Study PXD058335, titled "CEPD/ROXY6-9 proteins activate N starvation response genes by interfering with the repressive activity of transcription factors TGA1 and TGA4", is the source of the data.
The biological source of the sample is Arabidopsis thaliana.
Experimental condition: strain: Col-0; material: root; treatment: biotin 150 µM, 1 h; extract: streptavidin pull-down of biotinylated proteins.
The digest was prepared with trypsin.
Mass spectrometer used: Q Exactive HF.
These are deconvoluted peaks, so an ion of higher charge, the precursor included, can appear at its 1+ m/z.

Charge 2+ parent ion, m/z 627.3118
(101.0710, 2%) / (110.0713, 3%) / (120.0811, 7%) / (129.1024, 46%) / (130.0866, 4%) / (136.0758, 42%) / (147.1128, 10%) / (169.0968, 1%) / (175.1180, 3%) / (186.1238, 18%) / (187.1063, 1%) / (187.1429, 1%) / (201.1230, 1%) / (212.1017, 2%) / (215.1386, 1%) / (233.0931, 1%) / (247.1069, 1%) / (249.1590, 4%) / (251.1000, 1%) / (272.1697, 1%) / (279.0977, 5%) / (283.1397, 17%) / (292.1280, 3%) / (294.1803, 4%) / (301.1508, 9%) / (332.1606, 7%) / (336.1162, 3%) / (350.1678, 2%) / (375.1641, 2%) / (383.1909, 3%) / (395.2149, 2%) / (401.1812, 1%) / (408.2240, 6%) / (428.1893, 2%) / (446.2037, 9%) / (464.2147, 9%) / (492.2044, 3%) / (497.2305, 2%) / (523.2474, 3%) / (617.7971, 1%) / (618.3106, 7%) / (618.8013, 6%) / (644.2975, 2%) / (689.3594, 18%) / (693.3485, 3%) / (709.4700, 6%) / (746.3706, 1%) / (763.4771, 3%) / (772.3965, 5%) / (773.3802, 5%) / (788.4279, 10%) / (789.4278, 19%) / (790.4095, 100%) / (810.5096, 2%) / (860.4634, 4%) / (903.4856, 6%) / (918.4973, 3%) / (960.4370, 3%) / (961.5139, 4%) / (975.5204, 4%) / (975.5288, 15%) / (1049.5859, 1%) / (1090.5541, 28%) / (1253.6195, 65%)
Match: YN[+0.9840]GKPGLDNFK
Conf.: firm, 99%
PTMs: deamidation on N2; Molecular formula: C57H84N14O18; Theoretical neutral mass: 1252.6088 Da; Error: +0.2 ppm; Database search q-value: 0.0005; Measured neutral mass: 1252.609 Da
Explained peaks: 147.1128 is y(1), 294.1803 is y(2), 408.2240 is y(3), 523.2474 is y(4), 693.3485 is y(6), 790.4095 is y(7), 918.4973 is y(8), 975.5288 is y(9), 1090.5541 is y(10), 279.0977 is b(2), 336.1162 is b(3), 464.2147 is b(4), 960.4370 is b(9), 129.1024 is y(1)-H2O, 130.0866 is y(1)-NH3, 772.3965 is y(7)-H2O, 773.3802 is y(7)-NH3, 446.2037 is b(4)-H2O, 251.1000 is a(2), 618.3106 is precursor-H2O^2, 618.8013 is precursor-NH3^2, 1253.6195 is precursor, 186.1238 is int. GK, 301.1508 is int. N[+0.9840]GK, 383.1909 is int. PGLD, 120.0811 is imm(F), 136.0758 is imm(Y)